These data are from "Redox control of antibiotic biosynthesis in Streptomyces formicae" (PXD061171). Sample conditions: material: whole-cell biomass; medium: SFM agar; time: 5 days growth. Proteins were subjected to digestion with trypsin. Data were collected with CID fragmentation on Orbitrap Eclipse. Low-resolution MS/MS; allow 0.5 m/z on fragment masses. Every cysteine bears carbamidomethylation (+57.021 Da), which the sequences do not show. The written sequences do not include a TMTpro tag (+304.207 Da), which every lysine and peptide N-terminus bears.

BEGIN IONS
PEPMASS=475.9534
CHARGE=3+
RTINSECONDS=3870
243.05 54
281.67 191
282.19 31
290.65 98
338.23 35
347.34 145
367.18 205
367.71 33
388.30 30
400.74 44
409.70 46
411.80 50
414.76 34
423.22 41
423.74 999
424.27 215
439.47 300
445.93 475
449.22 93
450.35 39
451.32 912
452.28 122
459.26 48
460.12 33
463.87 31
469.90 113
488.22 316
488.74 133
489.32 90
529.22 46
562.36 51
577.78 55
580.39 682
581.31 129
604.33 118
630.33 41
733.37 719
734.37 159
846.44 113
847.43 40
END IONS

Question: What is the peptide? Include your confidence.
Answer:
- GIEELEK [95%]

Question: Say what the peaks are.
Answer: 451.32 is y1 | 580.39 is y2 | 290.65 is y2^2 | 347.34 is y3^2 | 411.80 is y4^2 | 604.33 is b3 | 733.37 is b4 | 367.18 is b4^2 | 846.44 is b5 | 423.74 is b5^2 | 488.22 is b6^2 | 562.36 is y2-H2O | 414.76 is b5-H2O^2 | 469.90 is precursor-H2O^3 | 452.28 is y1 isotope | 581.31 is y2 isotope | 734.37 is b4 isotope | 847.43 is b5 isotope

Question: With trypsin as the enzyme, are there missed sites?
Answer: Zero missed sites.

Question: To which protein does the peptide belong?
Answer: CopG family transcriptional regulator (J4032_06840, A0ABY3WZ18), residues 16 to 22; the same sequence is also encoded elsewhere (other genes: 1).

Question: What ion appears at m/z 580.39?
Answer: m/z 580.39 represents y2, namely the last 2 residues (EK), charge 1+.

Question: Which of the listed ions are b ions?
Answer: b3, b4, b5 and b6.